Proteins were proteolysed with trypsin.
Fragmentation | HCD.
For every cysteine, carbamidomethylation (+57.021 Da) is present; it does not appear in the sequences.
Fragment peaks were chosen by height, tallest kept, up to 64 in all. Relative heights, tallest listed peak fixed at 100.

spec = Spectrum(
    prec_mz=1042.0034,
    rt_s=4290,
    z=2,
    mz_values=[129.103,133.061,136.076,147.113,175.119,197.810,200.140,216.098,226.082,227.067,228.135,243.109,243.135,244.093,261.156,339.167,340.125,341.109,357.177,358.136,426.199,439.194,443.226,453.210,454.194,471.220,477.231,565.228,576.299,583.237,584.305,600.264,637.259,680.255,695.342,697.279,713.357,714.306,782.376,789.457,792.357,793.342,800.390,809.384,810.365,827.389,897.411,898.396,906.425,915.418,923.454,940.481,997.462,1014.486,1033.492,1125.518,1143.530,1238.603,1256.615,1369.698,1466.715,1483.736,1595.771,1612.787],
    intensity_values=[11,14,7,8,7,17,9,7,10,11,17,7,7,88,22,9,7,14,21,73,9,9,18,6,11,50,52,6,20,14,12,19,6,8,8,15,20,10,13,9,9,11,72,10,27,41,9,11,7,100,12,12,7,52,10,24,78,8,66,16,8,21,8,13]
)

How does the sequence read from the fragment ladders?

With m/z 1042.0034 and charge 2+, the precursor has a neutral mass of 2081.992 Da.

y ladder, read from the C-terminal end, beginning with water plus a proton (19.018):
y1 147.113: +128.095 = K
y2 261.156: +114.043 = N
y4 477.231: +216.075 = perhaps D + T, or E + S (order unknown)
y5 576.299: +99.068 = V
y6 713.357: +137.058 = H
y7 800.390: +87.033 = S
y8 915.418: +115.028 = perhaps D
y9 1014.486: +99.068 = V
y10 1143.530: +129.044 = E
y11 1256.615: +113.085 = L/I
y12 1369.698: +113.083 = L/I
y13 1483.736: +114.038 = N
y14 1612.787: +129.051 = E
MH+ minus the last y ion: 470.21 = a gap, not read here

The b series goes from the N-terminus, and its starting value is a proton (1.007):
b2 244.093: +243.086 = perhaps D + Q, or E + N, or G + W (order unknown)
b3 358.136: +114.043 = N
b4 471.220: +113.084 = L/I
b5 600.264: +129.044 = E
b6 714.306: +114.042 = N
b7 827.389: +113.083 = L/I
b8 940.481: +113.092 = L/I

These steps get as far as {243.086}NLENLLEV{115.028}SHV{216.075}NK, leaving the gaps open. Any L could be I.

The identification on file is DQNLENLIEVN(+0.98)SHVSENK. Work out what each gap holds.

The gap of 243.086 is DQ, calculated 243.086.
The gap of 115.028 is N(+0.98), calculated 115.027.
The gap of 216.075 is SE, calculated 216.075.
The peptide's calculated mass is 2081.987 Da.

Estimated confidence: very strong, 99%
Annotated peaks: 147.113 y1, 261.156 y2, 477.231 y4, 576.299 y5, 713.357 y6, 800.390 y7, 915.418 y8, 1014.486 y9, 1143.530 y10, 1256.615 y11, 1369.698 y12, 1483.736 y13, 1612.787 y14, 244.093 b2, 358.136 b3, 471.220 b4, 600.264 b5, 714.306 b6, 827.389 b7, 940.481 b8, 129.103 y1-H2O, 695.342 y6-H2O, 782.376 y7-H2O, 897.411 y8-H2O, 898.396 y8-NH3, 997.462 y9-NH3, 1125.518 y10-H2O, 1238.603 y11-H2O, 1466.715 y13-NH3, 1595.771 y14-NH3, 226.082 b2-H2O, 227.067 b2-NH3, 340.125 b3-H2O, 341.109 b3-NH3, 453.210 b4-H2O, 454.194 b4-NH3, 583.237 b5-NH3, 697.279 b6-NH3, 809.384 b7-H2O, 810.365 b7-NH3, 923.454 b8-NH3, 216.098 a2, 443.226 a4, 1033.492 prec-NH3++, 200.140 int NL-CO, 228.135 int NL, 243.109 int QN, 243.135 int LE, 339.167 int NLE-H2O, 357.177 int NLE, 439.194 int VN(+0.98)SH